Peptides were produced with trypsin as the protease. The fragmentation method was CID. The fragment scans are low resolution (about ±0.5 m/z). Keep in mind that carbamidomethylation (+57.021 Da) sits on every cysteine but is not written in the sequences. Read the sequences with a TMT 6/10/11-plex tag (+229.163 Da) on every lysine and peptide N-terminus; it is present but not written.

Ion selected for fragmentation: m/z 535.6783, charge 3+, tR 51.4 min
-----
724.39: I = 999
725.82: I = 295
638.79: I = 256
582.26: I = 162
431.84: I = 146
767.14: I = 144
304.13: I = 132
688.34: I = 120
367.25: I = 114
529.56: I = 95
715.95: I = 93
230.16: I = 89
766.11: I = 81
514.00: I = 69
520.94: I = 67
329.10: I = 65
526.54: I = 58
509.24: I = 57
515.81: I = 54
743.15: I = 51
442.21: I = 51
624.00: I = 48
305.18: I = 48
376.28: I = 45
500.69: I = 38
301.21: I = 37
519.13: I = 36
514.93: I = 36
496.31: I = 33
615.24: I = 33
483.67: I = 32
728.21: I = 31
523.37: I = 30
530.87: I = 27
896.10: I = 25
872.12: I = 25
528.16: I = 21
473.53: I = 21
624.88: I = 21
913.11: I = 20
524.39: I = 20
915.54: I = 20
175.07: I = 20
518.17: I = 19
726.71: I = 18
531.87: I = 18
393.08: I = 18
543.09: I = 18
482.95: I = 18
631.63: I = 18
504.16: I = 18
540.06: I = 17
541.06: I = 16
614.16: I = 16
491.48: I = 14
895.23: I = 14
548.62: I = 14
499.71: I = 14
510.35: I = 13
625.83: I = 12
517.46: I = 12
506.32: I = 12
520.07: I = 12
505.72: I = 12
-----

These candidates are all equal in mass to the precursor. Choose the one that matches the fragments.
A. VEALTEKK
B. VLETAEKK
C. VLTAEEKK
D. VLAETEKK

C
b and y ions matched in the spectrum: 9 for A, 11 for B, 14 for C and 10 for D.

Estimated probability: 0.99
Assignments: y1 = 376.28, y2(2+) = 367.25, y3(2+) = 431.84, y4(2+) = 496.31, y6(2+) = 582.26, y7(2+) = 638.79, b1 = 329.10, b2 = 442.21, b5 = 743.15, b7(2+) = 615.24, a1 = 301.21, precursor-18(3+) = 529.56